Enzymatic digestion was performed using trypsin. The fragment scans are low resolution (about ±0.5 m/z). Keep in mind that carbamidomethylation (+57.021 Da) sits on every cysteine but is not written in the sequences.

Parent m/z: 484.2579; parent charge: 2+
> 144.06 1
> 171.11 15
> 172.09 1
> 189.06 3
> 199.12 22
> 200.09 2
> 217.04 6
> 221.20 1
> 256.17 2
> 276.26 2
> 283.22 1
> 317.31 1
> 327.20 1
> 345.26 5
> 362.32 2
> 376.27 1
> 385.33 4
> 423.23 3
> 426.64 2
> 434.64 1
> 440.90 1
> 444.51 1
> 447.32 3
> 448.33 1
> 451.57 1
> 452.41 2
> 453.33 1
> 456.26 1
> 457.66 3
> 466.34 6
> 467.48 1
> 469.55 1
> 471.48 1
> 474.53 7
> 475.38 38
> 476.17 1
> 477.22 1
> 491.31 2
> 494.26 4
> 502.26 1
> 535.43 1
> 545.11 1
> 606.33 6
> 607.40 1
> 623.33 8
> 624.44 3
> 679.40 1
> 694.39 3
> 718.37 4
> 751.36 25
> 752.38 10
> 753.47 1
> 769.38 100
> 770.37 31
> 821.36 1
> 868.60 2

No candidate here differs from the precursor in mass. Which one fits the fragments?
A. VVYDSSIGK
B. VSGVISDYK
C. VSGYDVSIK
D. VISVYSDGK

VVYDSSIGK, candidate A. b and y ion matches: 11 for A, 6 for B, 4 for C and 3 for D.

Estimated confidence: secure
What each peak is: {"a2": 171.11, "b2": 199.12, "b3": 362.32, "y7^2+": 385.33, "prec-H2O^2+": 475.38, "y6": 606.33, "y6 isotope": 607.40, "a6": 623.33, "y7-H2O": 751.36, "y7-H2O isotope": 752.38, "y7": 769.38, "y7 isotope": 770.37}